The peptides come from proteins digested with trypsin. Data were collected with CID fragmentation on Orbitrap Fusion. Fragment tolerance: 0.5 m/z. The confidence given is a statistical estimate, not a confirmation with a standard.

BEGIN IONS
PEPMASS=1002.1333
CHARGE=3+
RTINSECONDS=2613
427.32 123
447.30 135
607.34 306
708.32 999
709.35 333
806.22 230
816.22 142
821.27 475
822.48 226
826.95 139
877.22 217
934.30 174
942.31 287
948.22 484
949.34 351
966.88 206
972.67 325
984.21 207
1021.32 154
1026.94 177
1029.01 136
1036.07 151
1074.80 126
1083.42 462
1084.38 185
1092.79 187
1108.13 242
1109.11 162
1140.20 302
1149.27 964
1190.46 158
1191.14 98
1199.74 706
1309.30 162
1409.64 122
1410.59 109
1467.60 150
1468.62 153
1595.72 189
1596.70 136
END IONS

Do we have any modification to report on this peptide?
Yes, it is modified: a TMT 6/10/11-plex tag on the N-terminus, carbamidomethylation on C4, carbamidomethylation on C9, carbamidomethylation on C23 and a TMT 6/10/11-plex tag on K24.

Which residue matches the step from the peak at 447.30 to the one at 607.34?
The observed gap, 160.04, agrees with the residue mass of cysteine (C) with carbamidomethylation, 160.03.

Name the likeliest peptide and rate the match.
[+229.1629]-GGSC[+57.0215]SQAAC[+57.0215]SNSAQGSDESLITC[+57.0215]K[+229.1629]A
Assignment confidence: 0.99

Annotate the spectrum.
y2 447.30
y3 607.34
y4 708.32
y4 13C 709.35
b6 806.22
y5 821.27
b15^2+ 826.95
b7 877.22
y6 934.30
b8 948.22
b8 13C 949.34
y7 1021.32
b19-H2O^2+ 1026.94
y17^2+ 1029.01
b19^2+ 1036.07
b20-H2O^2+ 1083.42
b20^2+ 1092.79
b9 1108.13
b9 13C 1109.11
b21-H2O^2+ 1140.20
b21^2+ 1149.27
b22-H2O^2+ 1190.46
b22^2+ 1199.74
b11 1309.30
y11 1409.64
y11 13C 1410.59
b13 1467.60
b13 13C 1468.62
b14 1595.72
b14 13C 1596.70

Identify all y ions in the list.
y2, y3, y4, y5, y6, y7, y11 and y17.

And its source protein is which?
HLA class I histocompatibility antigen, C alpha chain (HLA-C, P10321), residues 342 to 366.

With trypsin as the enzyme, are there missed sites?
1, after K24.

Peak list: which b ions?
b6, b7, b8, b9, b11, b13, b14, b15, b19, b20, b21 and b22.